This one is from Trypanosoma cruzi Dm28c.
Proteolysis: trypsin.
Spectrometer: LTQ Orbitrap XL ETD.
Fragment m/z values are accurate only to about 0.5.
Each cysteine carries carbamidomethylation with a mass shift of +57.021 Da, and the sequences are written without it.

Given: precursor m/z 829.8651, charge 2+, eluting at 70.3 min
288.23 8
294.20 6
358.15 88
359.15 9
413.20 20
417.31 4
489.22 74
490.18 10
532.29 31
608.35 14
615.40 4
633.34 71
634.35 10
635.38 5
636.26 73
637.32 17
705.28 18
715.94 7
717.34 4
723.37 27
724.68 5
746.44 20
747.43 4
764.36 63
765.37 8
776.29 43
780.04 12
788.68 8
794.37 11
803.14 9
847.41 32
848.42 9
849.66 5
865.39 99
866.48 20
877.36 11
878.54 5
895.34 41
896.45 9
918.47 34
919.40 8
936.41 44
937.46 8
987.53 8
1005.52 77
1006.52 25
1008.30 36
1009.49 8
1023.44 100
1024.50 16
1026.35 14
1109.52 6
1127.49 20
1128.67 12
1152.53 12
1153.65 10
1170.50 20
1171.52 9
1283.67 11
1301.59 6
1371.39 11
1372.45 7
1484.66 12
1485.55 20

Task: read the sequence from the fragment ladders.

The 2+ precursor at m/z 829.8651 corresponds to a neutral mass of 1657.716 Da.

y ions read from the C-terminal end; the starting point is water plus a proton (19.018):
y2 288.23: +269.21 = a mass that would fit L/I + R
y3 417.31: +129.08 = E
y4 532.29: +114.98 = D
y5 633.34: +101.05 = T
y6 764.36: +131.02 = M
y7 865.39: +101.03 = T
y8 936.41: +71.02 = A
y9 1023.44: +87.03 = S
y10 1170.50: +147.06 = F
y11 1301.59: +131.09 = M
Step from the final y ion to the whole peptide (MH+): 357.13 = unidentified residues

In the b series, reading runs from the N-terminus and begins at a proton (1.007):
b ion 358.15: +357.14 = unidentified residues
b ion 489.22: +131.07 = M
b ion 636.26: +147.04 = F
b ion 723.37: +87.11 = S
b ion 794.37: +71.00 = A
b ion 895.34: +100.97 = T
b ion 1026.35: +131.01 = M
b ion 1127.49: +101.14 = T
b ion 1371.39: +243.90 = a mass that would fit D + E, or F + P, or L/I + M, or M(+15.99) + P
b ion 1484.66: +113.27 = L/I
What is left from the last b ion to MH+ less water: 156.05 = R

Result: [gap 357.14]MFSATMTDELR, incomplete where a mass is shown. Read L as L or I.

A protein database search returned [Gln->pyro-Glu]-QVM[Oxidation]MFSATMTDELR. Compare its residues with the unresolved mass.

- [Gln->pyro-Glu]-QVM[Oxidation]: calculated 357.136, observed 357.14
Total: 1657.715 Da calculated, 1657.716 Da from the precursor.

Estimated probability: 95%
Assigned peaks: [(288.23, "y2"), (417.31, "y3"), (532.29, "y4"), (633.34, "y5"), (764.36, "y6"), (865.39, "y7"), (936.41, "y8"), (1023.44, "y9"), (1170.50, "y10"), (1301.59, "y11"), (724.68, "y12^2"), (358.15, "b3"), (489.22, "b4"), (636.26, "b5"), (723.37, "b6"), (794.37, "b7"), (895.34, "b8"), (1026.35, "b9"), (1127.49, "b10"), (1371.39, "b12"), (1484.66, "b13"), (615.40, "y5-18"), (746.44, "y6-18"), (1152.53, "y10-18"), (1283.67, "y11-18"), (715.94, "y12-18^2"), (705.28, "b6-18"), (776.29, "b7-18"), (877.36, "b8-18"), (1109.52, "b10-18"), (608.35, "a5"), (359.15, "b3+i"), (490.18, "b4+i"), (634.35, "y5+i"), (637.32, "b5+i"), (866.48, "y7+i"), (878.54, "b8-18+i"), (896.45, "b8+i"), (937.46, "y8+i"), (1024.50, "y9+i"), (1128.67, "b10+i"), (1153.65, "y10-18+i"), (1171.52, "y10+i"), (1372.45, "b12+i")]